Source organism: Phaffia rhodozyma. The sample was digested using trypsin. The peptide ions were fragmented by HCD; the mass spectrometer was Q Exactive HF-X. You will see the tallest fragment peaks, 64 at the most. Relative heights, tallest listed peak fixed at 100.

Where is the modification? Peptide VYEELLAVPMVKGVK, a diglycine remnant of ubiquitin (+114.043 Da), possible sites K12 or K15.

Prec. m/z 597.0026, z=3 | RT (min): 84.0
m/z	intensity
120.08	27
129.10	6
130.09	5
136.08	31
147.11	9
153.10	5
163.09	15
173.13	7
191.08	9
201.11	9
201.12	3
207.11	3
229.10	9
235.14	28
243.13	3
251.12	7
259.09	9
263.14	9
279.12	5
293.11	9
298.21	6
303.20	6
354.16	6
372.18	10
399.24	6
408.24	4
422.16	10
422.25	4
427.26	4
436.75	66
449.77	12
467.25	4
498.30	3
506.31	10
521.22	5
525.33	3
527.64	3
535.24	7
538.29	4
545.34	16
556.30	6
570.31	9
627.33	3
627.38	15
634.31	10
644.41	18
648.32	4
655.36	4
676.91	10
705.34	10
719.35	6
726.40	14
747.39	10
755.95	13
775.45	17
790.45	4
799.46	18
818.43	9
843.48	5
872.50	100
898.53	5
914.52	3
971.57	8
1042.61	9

Fits K12, not K15: y1 at 147.11 and y3 at 303.20. The site is K12: VYEELLAVPMVK[GG]GVK.

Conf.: 99%
Fragment matches: 872.50 [y7], 436.75 [y7²⁺], 136.08 [imm. Y], 235.14 [a2], 644.41 [y5], 775.45 [y6], 545.34 [y4], 627.38 [y5-NH3], 726.40 [int. PMVK[GG]GV], 372.18 [int. EEL], 747.39 [b6], 634.31 [b5], 422.16 [int. YEE], 293.11 [int. YE], 259.09 [int. EE], 147.11 [y1], 570.31 [int. PMVK[GG]], 818.43 [b7], 229.10 [int. PM], 263.14 [b2], 1042.61 [y9], 201.11 [int. PM-CO], 971.57 [y8], 535.24 [int. YEEL], 399.24 [int. VK[GG]G], 303.20 [y3], 129.10 [y1-H2O], 354.16 [int. EEL-H2O], 298.21 [int. LLA], 521.22 [b4], 130.09 [y1-NH3], 427.26 [int. ELLA], 498.30 [int. VK[GG]GV], 243.13 [int. EL], 627.33 [int. PMVK[GG]G]